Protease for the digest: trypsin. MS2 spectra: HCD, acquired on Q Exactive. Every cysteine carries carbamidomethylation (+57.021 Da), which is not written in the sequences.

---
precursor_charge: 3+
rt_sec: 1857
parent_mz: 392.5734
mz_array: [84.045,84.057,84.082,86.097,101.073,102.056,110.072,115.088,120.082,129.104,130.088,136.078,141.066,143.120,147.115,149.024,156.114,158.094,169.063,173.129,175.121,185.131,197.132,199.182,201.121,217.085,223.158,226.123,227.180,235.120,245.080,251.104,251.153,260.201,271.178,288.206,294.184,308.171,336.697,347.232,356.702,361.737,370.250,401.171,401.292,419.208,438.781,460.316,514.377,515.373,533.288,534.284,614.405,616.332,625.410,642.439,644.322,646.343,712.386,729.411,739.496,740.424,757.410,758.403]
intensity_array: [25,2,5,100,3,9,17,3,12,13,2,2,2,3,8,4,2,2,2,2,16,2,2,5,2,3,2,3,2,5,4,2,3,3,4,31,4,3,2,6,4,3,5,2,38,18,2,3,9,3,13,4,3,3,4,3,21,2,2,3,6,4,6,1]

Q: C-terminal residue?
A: The residue is arginine (R).

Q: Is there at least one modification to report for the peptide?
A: No modification to report.

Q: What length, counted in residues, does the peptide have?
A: Its length is 10 residues.

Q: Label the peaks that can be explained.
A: [(86.10, "imm L/I"), (401.29, "y(3)"), (288.21, "y(2)"), (84.05, "imm E-H2O"), (644.32, "b(6)-H2O"), (419.21, "b(4)-H2O"), (110.07, "imm H"), (175.12, "y(1)"), (102.06, "a(1)"), (514.38, "y(4)"), (739.50, "y(6)"), (757.41, "b(7)-H2O"), (199.18, "internal II-CO"), (235.12, "internal HP"), (370.25, "y(6)++"), (271.18, "y(2)-NH3"), (625.41, "y(5)-NH3"), (226.12, "internal PQ"), (361.74, "y(6)-NH3++"), (101.07, "imm Q"), (251.15, "internal LH"), (642.44, "y(5)"), (227.18, "internal II"), (169.06, "b(2)-H2O"), (438.78, "y(7)++"), (158.09, "y(1)-NH3"), (223.16, "internal LH-CO")]

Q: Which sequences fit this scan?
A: EGLHPQIIIR
Certainty: 99%

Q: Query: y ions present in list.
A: y1, y2, y3, y4, y5, y6 and y7.

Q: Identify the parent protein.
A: T-complex protein 1 subunit eta (CCT7, Q99832), residues 114 to 123.